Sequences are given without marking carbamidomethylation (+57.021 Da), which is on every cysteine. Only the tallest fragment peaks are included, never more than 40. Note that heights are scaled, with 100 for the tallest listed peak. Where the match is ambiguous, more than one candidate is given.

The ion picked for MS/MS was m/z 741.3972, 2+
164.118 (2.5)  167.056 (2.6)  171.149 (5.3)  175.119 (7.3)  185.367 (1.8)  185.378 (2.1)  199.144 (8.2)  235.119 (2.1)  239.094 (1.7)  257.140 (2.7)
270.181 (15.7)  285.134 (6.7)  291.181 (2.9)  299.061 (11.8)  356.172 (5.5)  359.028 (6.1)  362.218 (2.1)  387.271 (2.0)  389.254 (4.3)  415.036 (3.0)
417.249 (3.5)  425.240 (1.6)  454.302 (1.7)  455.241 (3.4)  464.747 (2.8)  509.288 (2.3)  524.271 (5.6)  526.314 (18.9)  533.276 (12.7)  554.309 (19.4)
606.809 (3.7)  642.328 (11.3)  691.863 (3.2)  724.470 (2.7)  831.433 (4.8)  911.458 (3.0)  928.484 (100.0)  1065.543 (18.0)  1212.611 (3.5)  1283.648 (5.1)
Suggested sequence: VVAFHPSNNELVR 99%
Chemical formula: C66H104N20O19
Calculated monoisotopic mass: 1480.7787 Da
Error: +0.8 ppm
Matched intensity: 86%
Bonds covered: 8 of 12
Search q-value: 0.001
Observed mass: 1480.780 Da
Stretches of unproven order: S7-E10, L11-V12
Fragment assignments: 171.149 -> a2; 175.119 -> y1; 199.144 -> b2; 235.119 -> HP internal; 257.140 -> FH-CO internal; 270.181 -> b3; 285.134 -> FH internal; 356.172 -> AFH internal; 387.271 -> y3; 389.254 -> a4; 417.249 -> b4; 455.241 -> VAFH internal; 464.747 -> y8²⁺; 524.271 -> y9-H2O²⁺; 526.314 -> a5; 533.276 -> y9²⁺; 554.309 -> b5; 606.809 -> y10²⁺; 642.328 -> y11²⁺; 691.863 -> y12²⁺; 831.433 -> y7; 911.458 -> y8-NH3; 928.484 -> y8; 1065.543 -> y9; 1212.611 -> y10; 1283.648 -> y11

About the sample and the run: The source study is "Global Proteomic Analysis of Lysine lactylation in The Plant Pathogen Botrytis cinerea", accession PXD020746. Conditions of this sample: organism: Botrytis cinerea; strain: B05.10; material: mycelium; genotype: wild type; medium: YEPD; extract: anti-lactyllysine enriched tryptic peptides. Digestion was done with trypsin. Fragment spectra were generated by HCD and measured on Q Exactive HF.